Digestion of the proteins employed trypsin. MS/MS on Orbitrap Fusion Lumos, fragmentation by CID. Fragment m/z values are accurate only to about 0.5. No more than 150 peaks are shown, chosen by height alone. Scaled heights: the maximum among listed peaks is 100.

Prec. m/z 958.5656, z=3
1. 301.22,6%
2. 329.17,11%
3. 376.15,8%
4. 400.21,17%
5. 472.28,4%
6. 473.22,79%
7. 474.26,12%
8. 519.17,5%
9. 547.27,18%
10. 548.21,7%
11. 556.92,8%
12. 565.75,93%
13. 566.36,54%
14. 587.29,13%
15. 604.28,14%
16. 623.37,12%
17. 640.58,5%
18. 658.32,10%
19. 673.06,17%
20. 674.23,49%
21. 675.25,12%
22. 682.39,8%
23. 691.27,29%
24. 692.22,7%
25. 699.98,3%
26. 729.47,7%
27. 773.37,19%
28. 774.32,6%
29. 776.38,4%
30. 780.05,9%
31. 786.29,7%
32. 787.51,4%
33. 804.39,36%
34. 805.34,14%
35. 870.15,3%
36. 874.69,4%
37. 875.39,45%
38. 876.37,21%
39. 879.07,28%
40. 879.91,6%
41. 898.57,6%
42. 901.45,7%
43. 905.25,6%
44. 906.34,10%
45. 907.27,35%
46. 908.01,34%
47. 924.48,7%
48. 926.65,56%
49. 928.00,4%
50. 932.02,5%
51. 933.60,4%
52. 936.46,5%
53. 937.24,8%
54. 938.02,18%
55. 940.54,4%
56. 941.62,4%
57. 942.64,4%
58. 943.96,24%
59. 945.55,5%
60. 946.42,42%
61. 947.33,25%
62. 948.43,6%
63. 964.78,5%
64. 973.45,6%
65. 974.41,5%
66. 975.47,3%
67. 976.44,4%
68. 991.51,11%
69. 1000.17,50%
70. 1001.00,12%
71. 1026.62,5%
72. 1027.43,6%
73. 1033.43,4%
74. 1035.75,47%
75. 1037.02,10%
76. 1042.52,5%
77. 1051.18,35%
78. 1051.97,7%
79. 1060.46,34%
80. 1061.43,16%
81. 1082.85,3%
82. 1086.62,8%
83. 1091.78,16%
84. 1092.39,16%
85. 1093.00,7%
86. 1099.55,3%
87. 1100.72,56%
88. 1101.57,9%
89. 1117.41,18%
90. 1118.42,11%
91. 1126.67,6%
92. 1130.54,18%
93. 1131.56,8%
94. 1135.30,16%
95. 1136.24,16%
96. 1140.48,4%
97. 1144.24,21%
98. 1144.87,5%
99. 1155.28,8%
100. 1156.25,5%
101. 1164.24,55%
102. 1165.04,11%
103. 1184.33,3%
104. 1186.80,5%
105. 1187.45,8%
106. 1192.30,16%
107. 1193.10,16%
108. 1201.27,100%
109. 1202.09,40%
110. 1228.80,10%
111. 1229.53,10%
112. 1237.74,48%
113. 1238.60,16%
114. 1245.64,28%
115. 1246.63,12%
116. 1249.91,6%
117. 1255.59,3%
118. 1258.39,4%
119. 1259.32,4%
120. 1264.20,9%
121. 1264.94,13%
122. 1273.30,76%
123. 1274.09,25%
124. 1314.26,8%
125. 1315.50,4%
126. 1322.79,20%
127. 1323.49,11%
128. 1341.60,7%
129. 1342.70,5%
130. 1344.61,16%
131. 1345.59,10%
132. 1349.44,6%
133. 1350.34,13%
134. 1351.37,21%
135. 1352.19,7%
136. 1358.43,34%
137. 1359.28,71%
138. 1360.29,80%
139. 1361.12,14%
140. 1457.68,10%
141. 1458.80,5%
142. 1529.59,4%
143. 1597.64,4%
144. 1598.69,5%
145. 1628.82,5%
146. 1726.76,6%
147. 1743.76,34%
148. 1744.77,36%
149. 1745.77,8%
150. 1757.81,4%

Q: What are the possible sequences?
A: [TMT6plex]-VAFGSLAANGPTTLVDK[TMT6plex]VSNPK[TMT6plex], confident

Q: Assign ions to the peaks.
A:
ion	m/z
a1	301.22
b1	329.17
y1	376.15
b2	400.21
y2	473.22
y2 13C	474.26
a3	519.17
b3	547.27
b3 13C	548.21
y6++	565.75
y3	587.29
b4	604.28
y7++	623.37
b12++	658.32
y8++	673.06
y4	674.23
y4 13C	675.25
b5	691.27
b5 13C	692.22
y5	773.37
y5 13C	774.32
y10++	780.05
b6	804.39
b6 13C	805.34
b7	875.39
b7 13C	876.37
y12++	879.07
y13++	907.27
b8	946.42
b8 13C	947.33
y15++	1000.17
y16++	1035.75
b17++	1051.18
b9	1060.46
b9 13C	1061.43
b10-H2O	1099.55
b18++	1100.72
b10	1117.41
b10 13C	1118.42
y6	1130.54
y6 13C	1131.56
b19++	1144.24
y19++	1164.24
b20-H2O++	1192.30
b20++	1201.27
y20++	1237.74
y7	1245.64
y7 13C	1246.63
y21-H2O++	1264.20
y21++	1273.30
y8	1344.61
y8 13C	1345.59
y9	1457.68
y9 13C	1458.80
b15	1628.82
b16-NH3	1726.76
b16	1743.76
b16 13C	1744.77

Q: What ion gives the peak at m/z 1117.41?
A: The ion b10 accounts for m/z 1117.41: the first 10 residues (VAFGSLAANG), charge 1+.

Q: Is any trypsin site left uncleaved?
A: Cleavage was missed after K17, for a total of 1.

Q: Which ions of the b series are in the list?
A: b1, b2, b3, b4, b5, b6, b7, b8, b9, b10, b12, b15, b16, b17, b18, b19 and b20.

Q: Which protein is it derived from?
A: Nuclear pore complex protein Nup50 (NUP50, Q9UKX7), residues 111 to 132.